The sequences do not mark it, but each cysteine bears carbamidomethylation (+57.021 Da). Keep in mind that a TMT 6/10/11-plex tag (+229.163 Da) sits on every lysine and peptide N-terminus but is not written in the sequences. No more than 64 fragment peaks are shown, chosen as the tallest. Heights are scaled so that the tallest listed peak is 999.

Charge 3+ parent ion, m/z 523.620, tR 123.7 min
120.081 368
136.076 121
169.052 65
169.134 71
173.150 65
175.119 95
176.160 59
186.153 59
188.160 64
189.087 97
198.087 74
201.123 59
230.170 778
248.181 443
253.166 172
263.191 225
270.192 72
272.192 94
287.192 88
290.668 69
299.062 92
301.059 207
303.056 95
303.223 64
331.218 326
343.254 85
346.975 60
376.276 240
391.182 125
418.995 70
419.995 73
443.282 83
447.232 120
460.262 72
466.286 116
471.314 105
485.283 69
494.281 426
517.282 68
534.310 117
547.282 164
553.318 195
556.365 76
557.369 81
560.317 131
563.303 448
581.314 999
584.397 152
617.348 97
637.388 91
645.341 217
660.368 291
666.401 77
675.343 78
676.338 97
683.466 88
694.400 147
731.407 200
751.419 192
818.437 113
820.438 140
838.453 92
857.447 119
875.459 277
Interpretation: TYSLGSALRPSTS [very strong, 99%]
PTMs: only the fixed ones
Formula: C65[13C]4H114N17[15N]O23
Matched intensity: 55%
Measured neutral mass: 1567.838 Da
Cleavage: one end was not made by the enzyme
Fragment matches: {"581.314": "b3", "230.170": "intact tag", "563.303": "b3-H2O", "494.281": "b2", "331.218": "b1", "660.368": "y6", "875.459": "y9", "731.407": "y7", "553.318": "a3", "751.419": "b5", "547.282": "y5", "694.400": "b4", "820.438": "b6-H2O", "391.182": "y4", "136.076": "Imm-Y", "857.447": "y9-H2O", "466.286": "a2", "818.437": "y8", "189.087": "y2-H2O", "838.453": "b6", "666.401": "a4", "270.192": "internal LR", "303.223": "a1", "201.123": "internal SL"}

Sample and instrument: Sampled organism(s): Homo sapiens. Experimental condition: material: lung tissue; clinical group: never-smoker lung adenocarcinoma without EGFR or ALK alteration; extract: tryptic peptides, high-pH reversed-phase fraction, global proteome; fraction: 6. Protease: trypsin. How were the spectra acquired? On Q Exactive, using HCD.